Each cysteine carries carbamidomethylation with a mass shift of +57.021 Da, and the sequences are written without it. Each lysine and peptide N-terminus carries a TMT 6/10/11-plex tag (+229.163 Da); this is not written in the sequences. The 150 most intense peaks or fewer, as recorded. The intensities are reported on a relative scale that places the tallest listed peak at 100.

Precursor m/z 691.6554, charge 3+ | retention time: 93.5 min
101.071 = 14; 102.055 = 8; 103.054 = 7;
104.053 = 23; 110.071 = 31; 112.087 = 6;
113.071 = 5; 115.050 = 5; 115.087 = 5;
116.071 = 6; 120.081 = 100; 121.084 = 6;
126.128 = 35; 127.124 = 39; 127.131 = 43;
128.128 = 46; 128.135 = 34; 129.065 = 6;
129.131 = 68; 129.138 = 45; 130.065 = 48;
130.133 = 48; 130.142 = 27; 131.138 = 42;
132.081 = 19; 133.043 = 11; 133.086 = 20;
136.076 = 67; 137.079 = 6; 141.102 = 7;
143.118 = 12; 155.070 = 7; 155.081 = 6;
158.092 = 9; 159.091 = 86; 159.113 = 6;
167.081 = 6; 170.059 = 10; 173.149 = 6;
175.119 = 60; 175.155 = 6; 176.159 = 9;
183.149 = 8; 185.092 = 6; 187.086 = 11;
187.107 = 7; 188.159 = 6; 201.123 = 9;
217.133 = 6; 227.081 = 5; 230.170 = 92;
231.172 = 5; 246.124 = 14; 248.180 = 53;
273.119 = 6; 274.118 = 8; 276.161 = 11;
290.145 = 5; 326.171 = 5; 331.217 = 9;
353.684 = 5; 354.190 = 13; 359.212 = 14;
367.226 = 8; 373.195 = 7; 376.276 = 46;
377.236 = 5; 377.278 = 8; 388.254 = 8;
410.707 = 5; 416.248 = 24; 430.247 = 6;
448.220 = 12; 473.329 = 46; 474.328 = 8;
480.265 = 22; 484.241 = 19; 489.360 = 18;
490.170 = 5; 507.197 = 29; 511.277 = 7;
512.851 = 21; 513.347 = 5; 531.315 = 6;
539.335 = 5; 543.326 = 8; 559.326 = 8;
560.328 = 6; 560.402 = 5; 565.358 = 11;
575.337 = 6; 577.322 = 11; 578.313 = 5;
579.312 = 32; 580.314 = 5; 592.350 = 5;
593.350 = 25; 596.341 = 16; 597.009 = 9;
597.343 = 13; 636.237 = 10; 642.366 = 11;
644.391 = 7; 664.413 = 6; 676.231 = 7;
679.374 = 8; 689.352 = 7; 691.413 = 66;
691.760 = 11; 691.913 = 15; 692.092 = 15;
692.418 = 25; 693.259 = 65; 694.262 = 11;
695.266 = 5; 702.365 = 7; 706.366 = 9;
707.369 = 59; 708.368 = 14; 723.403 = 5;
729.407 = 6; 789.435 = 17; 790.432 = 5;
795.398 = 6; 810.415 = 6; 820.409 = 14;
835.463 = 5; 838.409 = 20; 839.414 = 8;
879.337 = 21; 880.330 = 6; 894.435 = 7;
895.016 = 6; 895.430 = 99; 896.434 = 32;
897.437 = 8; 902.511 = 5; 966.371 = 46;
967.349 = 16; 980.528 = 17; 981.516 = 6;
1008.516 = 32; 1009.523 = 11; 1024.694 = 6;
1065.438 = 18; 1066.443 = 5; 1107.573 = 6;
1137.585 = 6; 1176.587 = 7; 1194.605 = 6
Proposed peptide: WYQMGIVSWGEGCDR
Confidence: near certain
Runners-up: none in contention
Explained intensity: 55%
Organism: Bos taurus
Neutral mass: 2071.944 Da
Fragment matches: 895.430 b5, 230.170 tag ion, 159.091 immonium W, 129.131 tag reporter, 136.076 immonium Y, 693.259 y6, 175.119 y1, 707.369 b3, 130.133 tag reporter, 128.128 tag reporter, 966.371 y8, 129.138 tag reporter, 127.131 tag reporter, 131.138 tag reporter, 127.124 tag reporter, 126.128 tag reporter, 128.135 tag reporter, 1008.516 b6, 896.434 b5 isotope, 579.312 b2, 507.197 y4, 130.142 tag reporter, 416.248 b1, 104.053 immonium M, 879.337 y7, 838.409 b4, 1065.438 y9, 246.124 internal SW-CO, 708.368 b3 isotope, 101.071 immonium Q, 133.043 immonium C(cam), 694.262 y6 isotope, 1009.523 b6 isotope, 636.237 y5, 158.092 y1-NH3, 839.414 b4 isotope, 679.374 a3, 102.055 immonium E, 274.118 internal SW, 897.437 b5 2nd isotope, 388.254 a1, 676.231 y6-NH3, 187.107 internal VS, 689.352 b3-H2O, 1194.605 b8, 273.119 y2-NH3, 112.087 immonium R-NH3, 810.415 a4, 1107.573 b7, 137.079 immonium Y isotope, 159.113 internal VS-CO, 490.170 y4-NH3, 231.172 tag ion isotope, 580.314 b2 isotope, 695.266 y6 2nd isotope, 1066.443 y9 isotope, 290.145 y2

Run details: Sample origin: Bos taurus. The study asks how the plasma proteome of dairy cows changes during the transition from late pregnancy to early lactation, and whether it differs between over-conditioned (high body condition score) and normal cows. Plasma from 5 cows per group at days -49, +7 and +21 relative to calving was measured by TMT 10plex quantitative proteomics, with a pooled internal standard in each plex. Recorded for this sample: strain: Holstein; material: blood plasma. Proteins were digested with trypsin. The experiment used Q Exactive Plus as its mass spectrometer.